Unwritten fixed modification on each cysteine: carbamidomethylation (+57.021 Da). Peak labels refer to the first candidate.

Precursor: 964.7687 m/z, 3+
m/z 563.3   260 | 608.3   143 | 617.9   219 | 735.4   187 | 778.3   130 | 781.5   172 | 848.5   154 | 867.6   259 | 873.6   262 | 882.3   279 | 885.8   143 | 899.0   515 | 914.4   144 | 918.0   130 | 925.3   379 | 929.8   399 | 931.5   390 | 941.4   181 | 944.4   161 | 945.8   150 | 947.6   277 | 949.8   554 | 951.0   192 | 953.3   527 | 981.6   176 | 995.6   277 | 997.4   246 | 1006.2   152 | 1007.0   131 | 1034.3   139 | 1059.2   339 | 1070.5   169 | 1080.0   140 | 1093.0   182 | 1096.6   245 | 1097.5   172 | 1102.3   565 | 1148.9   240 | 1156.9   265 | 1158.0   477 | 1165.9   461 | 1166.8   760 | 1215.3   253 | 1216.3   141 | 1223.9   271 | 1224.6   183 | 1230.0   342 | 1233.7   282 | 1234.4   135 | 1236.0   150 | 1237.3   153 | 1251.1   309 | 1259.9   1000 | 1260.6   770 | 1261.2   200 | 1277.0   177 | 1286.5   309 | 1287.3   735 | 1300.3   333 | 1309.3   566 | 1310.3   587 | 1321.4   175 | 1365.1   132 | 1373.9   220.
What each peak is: nothing assigned
Sequence: no confident match

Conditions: The sample originates from Staphylococcus aureus. Sample conditions: genotype: srtA deletion; treatment: albumin bait; extract: albumin pull-down. The proteins had been digested by trypsin. Peptides were fragmented with CID and the spectra were recorded on LTQ Orbitrap Elite. Expect fragment mass errors of up to 0.5 m/z.